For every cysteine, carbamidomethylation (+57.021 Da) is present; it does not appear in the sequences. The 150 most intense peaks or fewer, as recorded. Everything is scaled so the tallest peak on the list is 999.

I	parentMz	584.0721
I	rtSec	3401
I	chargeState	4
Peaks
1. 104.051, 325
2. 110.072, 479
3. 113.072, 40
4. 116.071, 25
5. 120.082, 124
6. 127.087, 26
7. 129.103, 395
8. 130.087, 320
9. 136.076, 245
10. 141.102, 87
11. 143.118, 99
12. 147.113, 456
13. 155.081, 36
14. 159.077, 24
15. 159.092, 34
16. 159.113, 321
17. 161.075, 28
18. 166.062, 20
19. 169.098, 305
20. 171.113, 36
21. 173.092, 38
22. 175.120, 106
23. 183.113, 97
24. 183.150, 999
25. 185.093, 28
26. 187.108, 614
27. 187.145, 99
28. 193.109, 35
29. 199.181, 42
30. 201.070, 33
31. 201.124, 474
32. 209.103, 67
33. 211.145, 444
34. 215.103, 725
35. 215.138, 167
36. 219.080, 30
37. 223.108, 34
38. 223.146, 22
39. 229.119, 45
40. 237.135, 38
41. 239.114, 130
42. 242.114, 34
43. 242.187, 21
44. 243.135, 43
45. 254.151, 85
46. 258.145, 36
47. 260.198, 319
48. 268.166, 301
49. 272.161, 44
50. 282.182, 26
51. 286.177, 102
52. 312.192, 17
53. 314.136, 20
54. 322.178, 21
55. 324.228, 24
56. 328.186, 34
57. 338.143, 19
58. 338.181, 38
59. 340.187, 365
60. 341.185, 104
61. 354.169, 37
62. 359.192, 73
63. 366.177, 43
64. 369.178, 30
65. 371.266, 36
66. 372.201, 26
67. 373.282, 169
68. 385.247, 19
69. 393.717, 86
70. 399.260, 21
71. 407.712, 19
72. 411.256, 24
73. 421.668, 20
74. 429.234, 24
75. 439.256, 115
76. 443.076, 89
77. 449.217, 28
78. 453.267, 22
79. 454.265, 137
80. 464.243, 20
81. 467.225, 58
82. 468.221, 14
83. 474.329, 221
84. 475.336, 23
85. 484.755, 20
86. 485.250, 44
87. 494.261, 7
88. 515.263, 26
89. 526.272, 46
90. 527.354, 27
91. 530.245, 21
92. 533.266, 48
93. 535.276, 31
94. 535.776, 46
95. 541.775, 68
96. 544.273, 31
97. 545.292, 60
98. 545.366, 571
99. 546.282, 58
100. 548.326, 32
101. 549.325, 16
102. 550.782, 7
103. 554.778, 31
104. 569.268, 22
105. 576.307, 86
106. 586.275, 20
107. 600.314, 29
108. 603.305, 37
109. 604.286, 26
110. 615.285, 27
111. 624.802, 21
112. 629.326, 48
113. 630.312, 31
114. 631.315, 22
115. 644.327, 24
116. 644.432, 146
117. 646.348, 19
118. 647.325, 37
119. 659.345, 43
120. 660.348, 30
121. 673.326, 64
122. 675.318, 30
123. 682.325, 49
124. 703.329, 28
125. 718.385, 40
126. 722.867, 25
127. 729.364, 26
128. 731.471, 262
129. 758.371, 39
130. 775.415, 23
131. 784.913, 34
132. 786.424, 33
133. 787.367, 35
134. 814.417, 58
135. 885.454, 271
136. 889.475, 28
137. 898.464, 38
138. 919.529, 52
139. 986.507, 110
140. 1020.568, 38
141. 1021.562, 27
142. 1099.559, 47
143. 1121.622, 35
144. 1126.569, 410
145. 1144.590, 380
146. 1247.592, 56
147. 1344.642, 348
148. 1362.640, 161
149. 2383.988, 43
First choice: VDLPIEVHTHATTGMSVATLIK [confident, 99%]
Modifications: none | Molecular formula: C103H173N27O32S | Matched intensity: 44% | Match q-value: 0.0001 | From protein: Oxaloacetate decarboxylase alpha chain (oadA, A0A0B7GW12) | Precursor neutral mass: 2332.259 Da | Residues the ladder does not order: V1-D2, P4-I5, E6-A11, G14-M15
Fragment ions: y1 (147.11) | y2 (260.20) | y3 (373.28) | y3(2+) (187.15) | y4 (474.33) | y5 (545.37) | y6 (644.43) | y7 (731.47) | y9 (919.53) | y10 (1020.57) | y11 (1121.62) | y17(2+) (898.46) | b2 (215.10) | b3 (328.19) | y1-H2O (129.10) | y1-NH3 (130.09) | y2-H2O (242.19) | y5-H2O (527.35) | y15-H2O(2+) (775.42) | y17-H2O(2+) (889.48) | a2 (187.11) | internal VAT-H2O (254.15) | internal SVA (258.15) | internal ATL-H2O (268.17) | internal VAT (272.16) | internal ATL (286.18) | internal PIE-H2O (322.18) | internal LPI (324.23) | internal VHT (338.18) | internal PIE (340.19) | internal SVAT (359.19) | internal EVH (366.18) | internal VATL (385.25) | internal ATLI (399.26) | internal DLPI (439.26) | internal EVHT (467.23) | immonium M (104.05) | immonium H (110.07) | y4 isotope (475.34)

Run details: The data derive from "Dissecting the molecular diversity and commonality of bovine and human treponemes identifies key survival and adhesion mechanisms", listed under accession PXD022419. Conditions of this sample: material: cell pellet. Enzymatic digestion was performed using trypsin. Instrument used: Q Exactive.